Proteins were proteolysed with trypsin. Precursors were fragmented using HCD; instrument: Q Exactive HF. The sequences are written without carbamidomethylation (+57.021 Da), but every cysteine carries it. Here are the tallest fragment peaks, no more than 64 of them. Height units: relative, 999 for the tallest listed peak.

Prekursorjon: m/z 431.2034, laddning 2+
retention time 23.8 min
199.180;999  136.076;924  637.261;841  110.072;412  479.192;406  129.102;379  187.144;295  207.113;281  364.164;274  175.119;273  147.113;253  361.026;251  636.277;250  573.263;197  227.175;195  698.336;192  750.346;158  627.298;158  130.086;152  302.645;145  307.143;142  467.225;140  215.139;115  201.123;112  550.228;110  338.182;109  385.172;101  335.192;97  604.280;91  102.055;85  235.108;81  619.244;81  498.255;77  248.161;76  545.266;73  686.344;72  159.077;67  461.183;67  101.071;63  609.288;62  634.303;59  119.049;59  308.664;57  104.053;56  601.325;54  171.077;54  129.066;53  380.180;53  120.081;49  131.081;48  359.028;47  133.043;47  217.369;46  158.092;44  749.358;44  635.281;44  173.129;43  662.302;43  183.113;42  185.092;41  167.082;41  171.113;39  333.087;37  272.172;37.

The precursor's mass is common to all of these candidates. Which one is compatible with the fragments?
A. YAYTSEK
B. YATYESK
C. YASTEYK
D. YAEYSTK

YAEYSTK, candidate D.

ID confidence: 99%
What each peak is: 136.076 [imm. Y], 129.102 [y1-H2O], 207.113 [a2], 147.113 [y1], 698.336 [y6], 627.298 [y5], 130.086 [y1-NH3], 335.192 [y3], 102.055 [imm. E], 235.108 [b2], 498.255 [y4], 248.161 [y2], 609.288 [y5-H2O]
Another precursor seems to contribute: ASREEIHEYR, charge 3, m/z 430.55; its peaks: 159.077 [b2], 175.119 [y1], 338.182 [y2], 467.225 [y3], 573.263 [b5], 604.280 [y4], 686.344 [b6]